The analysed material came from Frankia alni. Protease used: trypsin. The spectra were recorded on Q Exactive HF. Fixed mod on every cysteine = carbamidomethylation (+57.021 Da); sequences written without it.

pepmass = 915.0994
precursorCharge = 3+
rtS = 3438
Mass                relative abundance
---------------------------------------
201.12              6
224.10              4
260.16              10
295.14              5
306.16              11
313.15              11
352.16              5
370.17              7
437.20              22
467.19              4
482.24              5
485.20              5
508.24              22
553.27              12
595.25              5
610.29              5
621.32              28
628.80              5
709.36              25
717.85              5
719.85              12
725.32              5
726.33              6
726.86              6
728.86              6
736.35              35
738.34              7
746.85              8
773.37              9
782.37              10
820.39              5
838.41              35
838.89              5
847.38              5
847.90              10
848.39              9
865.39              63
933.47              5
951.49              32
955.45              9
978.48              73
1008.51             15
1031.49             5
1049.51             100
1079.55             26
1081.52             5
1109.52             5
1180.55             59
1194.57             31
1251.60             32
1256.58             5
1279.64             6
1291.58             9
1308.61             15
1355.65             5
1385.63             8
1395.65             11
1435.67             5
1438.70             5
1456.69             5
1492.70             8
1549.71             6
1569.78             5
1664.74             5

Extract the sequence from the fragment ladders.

At charge 3+, a precursor m/z of 915.0994 gives a neutral mass of 2742.276 Da.

y series, read from the C-terminus, beginning at water plus a proton (19.018):
y2 306.16: +287.14 = a gap that could be M + R, or T + W
y3 437.20: +131.04 = M
y4 508.24: +71.04 = A
y5 621.32: +113.08 = L/I
y6 736.35: +115.03 = D
y7 865.39: +129.04 = E
y8 978.48: +113.09 = L/I
y9 1049.51: +71.03 = A
y10 1180.55: +131.04 = M
y11 1308.61: +128.06 = Q
y12 1395.65: +87.04 = S
y13 1492.70: +97.05 = P
y14 1549.71: +57.01 = G
y15 1664.74: +115.03 = D
Subtract the last y ion from the whole peptide (MH+): 1078.54 = a gap, left open

For the b series, read from the N-terminus and start from a proton (1.007):
b2 201.12: +200.11 = a gap that could be L/I + S, or T + V
b(n) 482.24: +281.12 = a gap, left open
b(n) 553.27: +71.03 = A
b(n) 610.29: +57.02 = G
b(n) 709.36: +99.07 = V
b(n) 838.41: +129.05 = E
b(n) 951.49: +113.08 = L/I
b(n) 1008.51: +57.02 = G
b(n) 1079.55: +71.04 = A
b(n) 1194.57: +115.02 = D
b(n) 1251.60: +57.03 = G
b(n) 1435.67: +184.07 = a gap that could be P + S

Reading, N- to C-terminus: <gap 200.11><gap 281.12>AGVELGADGPSQMALEDLAM<gap 287.14> (unresolved stretches are given as masses). L is written for L/I.

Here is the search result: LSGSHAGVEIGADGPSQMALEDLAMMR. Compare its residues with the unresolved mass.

LS accounts for the 200.11 gap (calc. 200.116).
GSH accounts for the 281.12 gap (calc. 281.112).
MR accounts for the 287.14 gap (calc. 287.142).
The peptide's calculated mass is 2742.278 Da.

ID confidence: confident, 99%
Peak assignments:
1049.51: y9
978.48: y8
865.39: y7
1180.55: y10
838.41: b9
736.35: y6
1251.60: b14
951.49: b10
1194.57: b13
621.32: y5
1079.55: b12
709.36: b8
437.20: y3
508.24: y4
1008.51: b11
1308.61: y11
553.27: b6
306.16: y2
313.15: internal PSQ
1395.65: y12
782.37: b17 2+
847.90: b18 2+
1291.58: y11-NH3
773.37: b17-H2O 2+
848.39: y25 3+
1492.70: y13
746.85: y13 2+
370.17: internal GPSQ
738.34: y13-NH3 2+
1549.71: y14
201.12: b2
482.24: b5
610.29: b7
1109.52: b23-H2O 2+
1435.67: b16
820.39: b9-H2O
1664.74: y15
295.14: internal PSQ-H2O
838.89: b18-H2O 2+
933.47: b10-H2O
1031.49: y9-H2O
847.38: y7-H2O